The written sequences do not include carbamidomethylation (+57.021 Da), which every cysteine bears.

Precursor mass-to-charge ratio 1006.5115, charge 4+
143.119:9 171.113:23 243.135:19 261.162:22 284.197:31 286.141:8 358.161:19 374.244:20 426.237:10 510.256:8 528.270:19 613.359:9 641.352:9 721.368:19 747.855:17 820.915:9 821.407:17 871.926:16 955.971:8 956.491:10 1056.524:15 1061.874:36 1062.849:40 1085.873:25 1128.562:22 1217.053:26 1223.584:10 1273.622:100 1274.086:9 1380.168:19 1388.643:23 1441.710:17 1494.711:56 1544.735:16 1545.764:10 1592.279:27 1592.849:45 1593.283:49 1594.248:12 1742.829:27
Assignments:
y10: 1273.622
y11: 1388.643
y13: 1544.735
y15: 1742.829
y15^2+: 871.926
y21^2+: 1217.053
y29^2+: 1592.279
y29^3+: 1061.874
b2: 171.113
b3: 284.197
b5: 528.270
b6: 641.352
b5-H2O: 510.256
a2: 143.119
a6: 613.359
LE internal: 243.135
DLG internal: 286.141
LED internal: 358.161
PSGAI internal: 426.237
Sequence: GLLEDLGAAPSGAIVLLHACAHNPTGVDPTSEQWEQIR
Match probability: 0.90
Alternatives: nothing close
Modifications: only the fixed ones; Error: +5.3 ppm; Explained intensity: 49%; Backbone bonds with an ion: 10 of 37; Order not fixed by the main ion series: G1-L2, E4-D5, G7-A9, P10-L17, H18-N23, P24-T25, G26-V27, P29-R38

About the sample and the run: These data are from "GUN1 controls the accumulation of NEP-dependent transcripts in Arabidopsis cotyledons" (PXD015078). The sample was prepared from Arabidopsis thaliana. The sample: strain: Col-0; genotype: wild type; material: seedlings (cotyledons); treatment: lincomycin; time: 6 days after sowing; extract: soluble protein fraction. Proteins were cut into peptides with trypsin. Instrument used: Q Exactive.